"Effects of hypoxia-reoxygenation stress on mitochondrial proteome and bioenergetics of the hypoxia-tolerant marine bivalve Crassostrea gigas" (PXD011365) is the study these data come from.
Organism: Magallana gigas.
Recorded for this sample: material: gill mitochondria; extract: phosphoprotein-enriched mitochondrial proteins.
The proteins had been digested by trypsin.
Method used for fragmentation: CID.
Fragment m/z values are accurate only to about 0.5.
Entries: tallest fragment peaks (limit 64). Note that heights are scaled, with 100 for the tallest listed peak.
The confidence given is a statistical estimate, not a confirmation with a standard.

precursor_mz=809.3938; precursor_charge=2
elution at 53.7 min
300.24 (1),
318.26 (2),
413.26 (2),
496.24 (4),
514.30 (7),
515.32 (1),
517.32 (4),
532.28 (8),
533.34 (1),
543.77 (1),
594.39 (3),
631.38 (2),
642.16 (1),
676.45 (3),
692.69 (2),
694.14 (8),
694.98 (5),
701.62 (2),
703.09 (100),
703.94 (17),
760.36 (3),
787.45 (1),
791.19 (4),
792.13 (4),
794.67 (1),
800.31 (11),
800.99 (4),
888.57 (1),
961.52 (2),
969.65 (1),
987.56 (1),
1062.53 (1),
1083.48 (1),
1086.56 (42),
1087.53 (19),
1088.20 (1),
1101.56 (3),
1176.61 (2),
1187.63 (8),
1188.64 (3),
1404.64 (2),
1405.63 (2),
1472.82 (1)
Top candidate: TDTLTPTQENPC[Carbamidomethyl]LK, 99%
Elemental formula: C67H112N18O26S
Calculated monoisotopic mass: 1616.7716 Da
Precursor mass error: +0.9 ppm
Bond coverage: 6 of 13
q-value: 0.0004
Neutral mass: 1616.773 Da
Order not fixed by the main ion series: T1-D2, T3-L4, P6-Q8, P11-K14
Marked peaks: b4-H2O at 413.26; b5-H2O at 514.30; b5-H2O M+1 at 515.32; y4 at 517.32; b5 at 532.28; b5 M+1 at 533.34; y10^2+ at 594.39; y5 at 631.38; y12^2+ at 701.62; y6 at 760.36; precursor-H2O^2+ at 800.31; b9 at 987.56; b10-H2O at 1083.48; y9 at 1086.56; y9 M+1 at 1087.53; b10 at 1101.56; y10 at 1187.63; y10 M+1 at 1188.64